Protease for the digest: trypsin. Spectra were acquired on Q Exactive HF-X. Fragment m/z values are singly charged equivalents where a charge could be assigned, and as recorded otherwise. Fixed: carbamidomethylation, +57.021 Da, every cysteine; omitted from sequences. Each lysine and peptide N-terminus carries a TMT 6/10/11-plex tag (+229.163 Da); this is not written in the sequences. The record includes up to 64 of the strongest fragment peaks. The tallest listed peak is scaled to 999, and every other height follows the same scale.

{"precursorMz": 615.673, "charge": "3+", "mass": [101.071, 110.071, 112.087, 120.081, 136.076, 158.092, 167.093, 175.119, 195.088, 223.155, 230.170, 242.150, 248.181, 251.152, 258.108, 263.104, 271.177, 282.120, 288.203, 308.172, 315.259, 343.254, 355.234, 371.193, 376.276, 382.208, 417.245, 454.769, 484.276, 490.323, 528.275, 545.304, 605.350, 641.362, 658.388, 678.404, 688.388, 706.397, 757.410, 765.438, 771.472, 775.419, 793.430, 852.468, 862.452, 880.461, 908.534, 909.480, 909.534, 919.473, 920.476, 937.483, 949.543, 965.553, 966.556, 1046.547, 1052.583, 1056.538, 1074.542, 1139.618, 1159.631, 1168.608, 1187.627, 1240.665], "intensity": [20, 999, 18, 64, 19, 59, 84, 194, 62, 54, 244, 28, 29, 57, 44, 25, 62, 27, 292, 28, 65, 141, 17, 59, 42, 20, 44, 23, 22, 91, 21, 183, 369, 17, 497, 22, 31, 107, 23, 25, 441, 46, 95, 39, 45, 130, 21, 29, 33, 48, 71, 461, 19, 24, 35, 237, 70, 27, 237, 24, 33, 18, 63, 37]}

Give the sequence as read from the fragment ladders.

Precursor at m/z 615.673 and 3+, hence neutral mass 1843.997 Da.

Here is the y series, read from the C-terminus and starting from water plus a proton (19.018):
y1 175.119: +156.101 = R
y2 288.203: +113.084 = L/I
y3 417.245: +129.042 = E
y4 545.304: +128.059 = Q
y5 658.388: +113.084 = L/I
y6 771.472: +113.084 = L/I
y7 908.534: +137.062 = H
y8 965.553: +57.019 = G
y9 1052.583: +87.030 = S
y10 1139.618: +87.035 = S
y11 1240.665: +101.047 = T
MH+ - last y ion: 604.34 = residues not identified by this step

The b-ion series, read from the N-terminus, with a start of 1.007 (one proton):
b1 343.254: +342.247 = L/I with the terminal +229.16
b2 490.323: +147.069 = F
b3 605.350: +115.027 = D
b4 706.397: +101.047 = T
b5 793.430: +87.033 = S
b6 880.461: +87.031 = S
b7 937.483: +57.022 = G
b8 1074.542: +137.059 = H
b9 1187.627: +113.085 = L/I

Assigned peptide IFDTSSGHLIQELR, theoretical mass 1844.000 Da. The steps do not tell L from I, so the letters chosen there are not shown by the ladders.

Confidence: confident, 99%
Ions assigned: y1 = 175.12, y2 = 288.20, y3 = 417.25, y4 = 545.30, y5 = 658.39, y6 = 771.47, y7 = 908.53, y7²⁺ = 454.77, y8 = 965.55, y9 = 1052.58, y10 = 1139.62, y11 = 1240.67, b1 = 343.25, b2 = 490.32, b3 = 605.35, b4 = 706.40, b5 = 793.43, b6 = 880.46, b7 = 937.48, b8 = 1074.54, b9 = 1187.63, y1-NH3 = 158.09, y2-NH3 = 271.18, y4-NH3 = 528.28, y5-NH3 = 641.36, b4-H2O = 688.39, b5-H2O = 775.42, b6-H2O = 862.45, b7-H2O = 919.47, b8-H2O = 1056.54, a1 = 315.26, a4 = 678.40, a5 = 765.44, a6 = 852.47, a8 = 1046.55, a9 = 1159.63, GH-CO internal = 167.09, GH internal = 195.09, HL-CO internal = 223.16, IQ internal = 242.15, HL internal = 251.15, QE internal = 258.11, FD internal = 263.10, SGH internal = 282.12, GHL internal = 308.17, LIQ internal = 355.23, IQE internal = 371.19, LIQE internal = 484.28, imm(Q) = 101.07, imm(H) = 110.07, imm(R-NH3) = 112.09, imm(F) = 120.08, whole tag = 230.17